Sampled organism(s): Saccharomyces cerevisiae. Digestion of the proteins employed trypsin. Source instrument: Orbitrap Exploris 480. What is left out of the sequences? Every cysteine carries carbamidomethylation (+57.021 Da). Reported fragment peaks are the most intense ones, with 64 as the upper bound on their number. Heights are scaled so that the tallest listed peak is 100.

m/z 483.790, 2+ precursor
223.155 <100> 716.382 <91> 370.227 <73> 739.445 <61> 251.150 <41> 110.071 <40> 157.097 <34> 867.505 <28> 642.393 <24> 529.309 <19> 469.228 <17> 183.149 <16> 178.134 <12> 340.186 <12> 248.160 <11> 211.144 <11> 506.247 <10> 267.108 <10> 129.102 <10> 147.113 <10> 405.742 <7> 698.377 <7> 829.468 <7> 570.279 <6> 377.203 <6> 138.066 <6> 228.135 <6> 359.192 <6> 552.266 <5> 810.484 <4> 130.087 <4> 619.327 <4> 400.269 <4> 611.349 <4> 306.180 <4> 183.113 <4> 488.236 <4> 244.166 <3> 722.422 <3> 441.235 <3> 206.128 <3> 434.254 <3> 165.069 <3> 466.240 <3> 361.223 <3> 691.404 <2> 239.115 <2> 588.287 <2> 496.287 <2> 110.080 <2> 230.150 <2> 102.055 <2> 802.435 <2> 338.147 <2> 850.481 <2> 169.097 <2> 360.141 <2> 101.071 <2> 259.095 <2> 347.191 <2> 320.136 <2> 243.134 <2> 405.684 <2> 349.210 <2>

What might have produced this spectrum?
{"VGAPIERPK": "secure"}

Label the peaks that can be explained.
102.055 Imm-E; 129.102 a2; 130.087 y1-NH3; 147.113 y1; 157.097 b2; 228.135 b3; 244.166 y2; 340.186 int PIE; 361.223 y6-H2O²⁺; 370.227 y6²⁺; 400.269 y3; 405.742 y7²⁺; 434.254 y8²⁺; 496.287 int PIER; 529.309 y4; 642.393 y5; 722.422 y6-NH3; 739.445 y6; 810.484 y7; 850.481 y8-NH3; 867.505 y8

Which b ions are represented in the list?
b2 and b3.

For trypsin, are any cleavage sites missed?
Zero.

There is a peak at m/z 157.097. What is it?
The ion observed at m/z 157.097 is b2. It represents the first 2 residues (VG), charge 1+.